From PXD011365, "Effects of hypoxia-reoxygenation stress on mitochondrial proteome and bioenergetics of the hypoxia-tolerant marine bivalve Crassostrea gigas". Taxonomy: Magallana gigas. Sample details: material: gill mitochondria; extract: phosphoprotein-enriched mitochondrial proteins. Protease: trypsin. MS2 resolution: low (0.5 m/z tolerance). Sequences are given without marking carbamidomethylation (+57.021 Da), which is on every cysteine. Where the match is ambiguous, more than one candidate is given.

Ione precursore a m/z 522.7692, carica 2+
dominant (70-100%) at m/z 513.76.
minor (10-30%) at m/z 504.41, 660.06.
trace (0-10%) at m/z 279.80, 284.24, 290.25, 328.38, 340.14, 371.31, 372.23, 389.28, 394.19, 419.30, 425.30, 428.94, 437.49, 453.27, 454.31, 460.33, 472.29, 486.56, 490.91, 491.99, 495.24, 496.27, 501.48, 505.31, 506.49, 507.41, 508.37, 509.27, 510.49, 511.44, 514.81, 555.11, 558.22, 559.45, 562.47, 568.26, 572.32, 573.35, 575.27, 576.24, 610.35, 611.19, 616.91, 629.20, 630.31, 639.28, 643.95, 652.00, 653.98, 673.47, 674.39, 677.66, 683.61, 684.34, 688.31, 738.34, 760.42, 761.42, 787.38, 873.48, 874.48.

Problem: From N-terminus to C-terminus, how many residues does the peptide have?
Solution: Residue count: 9.

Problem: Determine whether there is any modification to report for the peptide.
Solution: Negative.

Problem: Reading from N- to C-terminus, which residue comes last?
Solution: Arginine [R].

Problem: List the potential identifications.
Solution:
1. QEVLDAVDR	0.99

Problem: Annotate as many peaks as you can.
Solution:
290.25  y(2)
340.14  b(3)-NH3
372.23  y(3)-NH3
389.28  y(3)
453.27  b(4)-NH3
460.33  y(4)
513.76  prec-H2O++
568.26  b(5)-NH3
575.27  y(5)
576.24  y(5) 13C
639.28  b(6)-NH3
738.34  b(7)-NH3

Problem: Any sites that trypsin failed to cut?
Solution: There are none.

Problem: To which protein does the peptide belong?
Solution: Collagen alpha-3(VI) chain (CGI_10025212, K1QT65), residues 136 to 144; the same sequence is also encoded elsewhere (other genes: 1).